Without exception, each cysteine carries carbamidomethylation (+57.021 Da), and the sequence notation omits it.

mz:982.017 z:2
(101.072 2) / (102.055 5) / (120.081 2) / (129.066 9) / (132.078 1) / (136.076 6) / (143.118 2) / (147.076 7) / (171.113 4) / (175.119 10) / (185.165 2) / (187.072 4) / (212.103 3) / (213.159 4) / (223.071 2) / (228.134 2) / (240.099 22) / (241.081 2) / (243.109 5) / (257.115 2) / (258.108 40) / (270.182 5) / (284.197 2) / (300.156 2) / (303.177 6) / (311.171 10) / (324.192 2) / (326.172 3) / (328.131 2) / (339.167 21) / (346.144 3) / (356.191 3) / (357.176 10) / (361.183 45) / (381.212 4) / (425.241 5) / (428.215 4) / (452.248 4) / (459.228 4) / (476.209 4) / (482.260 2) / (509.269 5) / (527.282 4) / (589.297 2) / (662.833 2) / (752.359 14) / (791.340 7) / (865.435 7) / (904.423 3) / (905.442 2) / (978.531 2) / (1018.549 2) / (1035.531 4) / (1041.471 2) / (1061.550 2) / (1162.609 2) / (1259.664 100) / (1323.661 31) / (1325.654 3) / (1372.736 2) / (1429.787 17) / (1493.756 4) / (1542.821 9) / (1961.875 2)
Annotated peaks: 175.119: y1 +R; 361.183: y3 +GE; 476.209: y4 +D; 589.297: y5 +I; 752.359: y6 +Y; 865.435: y7 +I; 978.531: y8 +L; 1323.661: y11 +PTM[+15.9949]; 1493.756: y13 +GL; 258.108: b2 +EQ; 357.176: b3 +V; 527.282: b5 +LG; 1162.609: y10-CH4SO; 1259.664: y11-CH4SO; 240.099: b2-H2O; 241.081: b2-NH3; 339.167: b3-H2O; 452.248: b4-H2O; 509.269: b5-H2O; 102.055: a1; 143.118: int(LG-CO); 171.113: int(LG); 185.165: int(VL-CO); 187.072: int(GE); 213.159: int(VL); 228.134: int(QV); 270.182: int(VLG); 284.197: int(LGL); 328.131: int(PTM[+15.9949]-H2O); 346.144: int(PTM[+15.9949]); 459.228: int(LPTM[+15.9949]); 101.072: Q immonium; 136.076: Y immonium
Putative peptide: EQVLGLPTM[+15.9949]LIYIDGER (99%)
Modified residues: oxidation on M9
Calculated mass: 1962.0132 Da
Explained intensity: 74%
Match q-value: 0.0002
Source protein: Thioredoxin (trxA, S5ZZK6)
Position in protein: 67-83
Measured neutral mass: 1962.019 Da

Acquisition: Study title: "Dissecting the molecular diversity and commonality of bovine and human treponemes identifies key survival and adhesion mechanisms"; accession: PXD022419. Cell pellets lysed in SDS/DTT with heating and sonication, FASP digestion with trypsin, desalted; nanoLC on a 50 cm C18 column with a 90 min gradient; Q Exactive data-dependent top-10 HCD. The protease here was trypsin. Data acquired on Q Exactive.